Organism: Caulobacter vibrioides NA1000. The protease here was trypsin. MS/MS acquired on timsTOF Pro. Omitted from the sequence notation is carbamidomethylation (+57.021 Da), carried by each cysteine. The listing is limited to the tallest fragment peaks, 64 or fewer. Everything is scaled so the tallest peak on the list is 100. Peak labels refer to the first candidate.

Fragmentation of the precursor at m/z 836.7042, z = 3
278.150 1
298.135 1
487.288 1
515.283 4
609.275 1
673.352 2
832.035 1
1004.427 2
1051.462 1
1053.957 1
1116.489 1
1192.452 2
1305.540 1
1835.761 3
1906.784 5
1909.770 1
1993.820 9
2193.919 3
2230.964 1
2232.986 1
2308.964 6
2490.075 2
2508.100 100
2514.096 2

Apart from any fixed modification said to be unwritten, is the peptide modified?
No reportable modification.

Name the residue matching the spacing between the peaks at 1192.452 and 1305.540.
The observed gap, 113.088, agrees with the residue mass of leucine or isoleucine (L/I), 113.084.

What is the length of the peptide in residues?
It has 23 residues.

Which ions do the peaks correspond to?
{"278.150": "y2 +MK", "609.275": "y5 +MAE", "1192.452": "y10", "1305.540": "y11 +L", "1835.761": "y16", "1906.784": "y17 +A", "1993.820": "y18 +S", "1053.957": "y19^2 +L", "2193.919": "y20 +S", "2308.964": "y21 +D", "515.283": "b5", "673.352": "b7 +SA", "1051.462": "b20^2", "2230.964": "b21 +E", "298.135": "b3-NH3", "487.288": "a5", "2508.100": "prec"}

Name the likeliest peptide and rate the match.
AKDSLSAGCDVVLHCNGDMAEMK (99%)

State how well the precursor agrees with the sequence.
The calculated m/z equals 836.7044; accordingly, the error equals -0.2 ppm.